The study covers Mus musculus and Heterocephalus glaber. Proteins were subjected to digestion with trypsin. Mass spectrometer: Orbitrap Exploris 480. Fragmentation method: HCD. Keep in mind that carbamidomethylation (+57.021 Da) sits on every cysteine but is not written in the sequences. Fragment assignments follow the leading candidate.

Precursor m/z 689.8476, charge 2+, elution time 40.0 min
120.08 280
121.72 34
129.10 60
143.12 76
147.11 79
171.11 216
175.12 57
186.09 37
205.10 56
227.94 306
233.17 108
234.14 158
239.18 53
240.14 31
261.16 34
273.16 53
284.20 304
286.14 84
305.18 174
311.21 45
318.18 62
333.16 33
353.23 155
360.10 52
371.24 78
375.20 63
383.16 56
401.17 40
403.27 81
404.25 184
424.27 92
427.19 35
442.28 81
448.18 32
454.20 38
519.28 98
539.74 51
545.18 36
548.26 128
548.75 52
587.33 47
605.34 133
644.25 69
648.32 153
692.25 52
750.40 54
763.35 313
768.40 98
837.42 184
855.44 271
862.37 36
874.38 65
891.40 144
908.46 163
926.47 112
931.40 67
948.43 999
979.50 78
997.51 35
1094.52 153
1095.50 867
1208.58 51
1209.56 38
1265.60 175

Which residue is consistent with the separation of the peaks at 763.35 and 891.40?
It works out to 128.05, which fits glutamine (Q) (residue mass 128.06).

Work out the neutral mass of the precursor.
The expression (m/z − 1.00728) × 2 evaluates to 1377.681 Da.

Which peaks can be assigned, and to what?
* 120.08 = immonium F
* 129.10 = y(1)-H2O
* 143.12 = a(2)
* 147.11 = y(1)
* 171.11 = b(2)
* 186.09 = GQ internal
* 205.10 = FG internal
* 233.17 = IF-CO internal
* 234.14 = y(2)
* 261.16 = IF internal
* 284.20 = b(3)
* 286.14 = DVA internal
* 305.18 = y(3)
* 318.18 = GIF internal
* 333.16 = FGQ internal
* 360.10 = DED internal
* 375.20 = GIFG internal
* 404.25 = y(4)
* 448.18 = FGQD internal
* 519.28 = y(5)
* 539.74 = y(10)-NH3^2+
* 548.26 = y(10)^2+
* 648.32 = y(6)
* 763.35 = y(7)
* 874.38 = y(8)-NH3
* 891.40 = y(8)
* 931.40 = y(9)-NH3
* 948.43 = y(9)
* 1095.50 = y(10)
* 1208.58 = y(11)
* 1265.60 = y(12)

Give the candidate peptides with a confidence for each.
IGIFGQDEDVASK [0.99]

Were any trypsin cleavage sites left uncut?
There are none.